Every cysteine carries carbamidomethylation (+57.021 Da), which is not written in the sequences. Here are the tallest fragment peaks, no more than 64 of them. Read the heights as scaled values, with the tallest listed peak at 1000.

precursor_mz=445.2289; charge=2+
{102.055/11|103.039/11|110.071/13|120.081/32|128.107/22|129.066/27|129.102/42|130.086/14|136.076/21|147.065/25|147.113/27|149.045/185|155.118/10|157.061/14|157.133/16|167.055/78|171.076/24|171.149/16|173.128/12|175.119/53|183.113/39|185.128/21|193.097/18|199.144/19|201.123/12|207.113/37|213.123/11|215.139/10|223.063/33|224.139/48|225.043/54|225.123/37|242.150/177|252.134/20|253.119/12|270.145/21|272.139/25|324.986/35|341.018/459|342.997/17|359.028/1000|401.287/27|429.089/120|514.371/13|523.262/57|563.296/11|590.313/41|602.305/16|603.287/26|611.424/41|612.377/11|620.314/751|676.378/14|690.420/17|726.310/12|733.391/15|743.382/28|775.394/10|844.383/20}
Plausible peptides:
#1 [+42.0106]-NLPSNFR, high, 85%
Modified residues: acetylation on the N-terminus; Calculated mass: 888.4454 Da; Mass error: -2.4 ppm; Intensity explained: 31%; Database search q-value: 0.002; Precursor neutral mass: 888.443 Da; Stretches of unproven order: S4-F6
Ions assigned:
175.119 y1 +R
523.262 y4 +SNF
620.314 y5 +P
733.391 y6 +L
157.061 b1 +[+42.0106]-N
270.145 b2 +L
602.305 y5-18
603.287 y5-17
252.134 b2-18
253.119 b2-17
129.066 a1
242.150 a2
120.081 immonium F

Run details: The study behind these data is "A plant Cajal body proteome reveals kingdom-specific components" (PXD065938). The sample was obtained from Nicotiana benthamiana. Conditions of this sample: material: leaf nuclear fractions and isolated Cajal bodies; extract: fluorescence-activated sorted nuclei and particles, crosslink reversed; method: label-free, Orbitrap Exploris 480, top20 HCD; pooled peak list. Protease: trypsin. Where isotope peaks gave a fragment's charge, it was converted to its singly charged m/z.